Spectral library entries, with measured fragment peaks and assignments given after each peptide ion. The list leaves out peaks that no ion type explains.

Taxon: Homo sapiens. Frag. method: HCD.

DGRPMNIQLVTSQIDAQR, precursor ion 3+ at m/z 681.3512
918.461  1000 (y8)
912.433  632 (b8)
671.290  495 (b6)
817.414  456 (y7)
1025.518  408 (b9)
1017.529  333 (y9)
602.324  332 (y5)
784.374  287 (b7)
175.119  273 (y1)
489.240  265 (y4)
456.721  238 (b8^2+)
374.213  237 (y3)
513.263  218 (b9^2+)
730.387  213 (y6)
1130.618  198 (y10)
1124.585  175 (b10)
201.123  169 (int(VT))
997.527  162 (a9)
392.692  148 (b7^2+)
173.128  106 (int(VT-CO))
336.149  101 (b6^2+)
713.351  98 (y6-NH3)
242.149  96 (int(IQ))
Confidence: 99%

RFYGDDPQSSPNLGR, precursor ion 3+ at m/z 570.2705
754.310  1000 (b6)
556.312  622 (y5)
730.379  547 (y7)
643.348  211 (y6)
639.285  189 (b5)
226.117  152 (int(PQ))
841.413  95 (y8-NH3)
278.662  90 (y5^2+)
120.080  84 (imm(F))
136.075  80 (imm(Y))
459.264  77 (y4)
851.359  61 (b7)
736.300  60 (b6-H2O)
469.737  58 (y9-NH3^2+)
858.437  55 (y8)
467.236  54 (b3)
478.249  45 (y9^2+)
979.418  44 (b8)
524.725  42 (b9-H2O^2+)
212.102  41 (int(PN))
175.118  40 (y1)
232.139  37 (y2)
539.291  36 (y5-NH3)
345.222  34 (y3)
426.184  33 (b7^2+)
524.258  30 (b4)
469.242  26 (y9-H2O^2+)
Confidence: 99%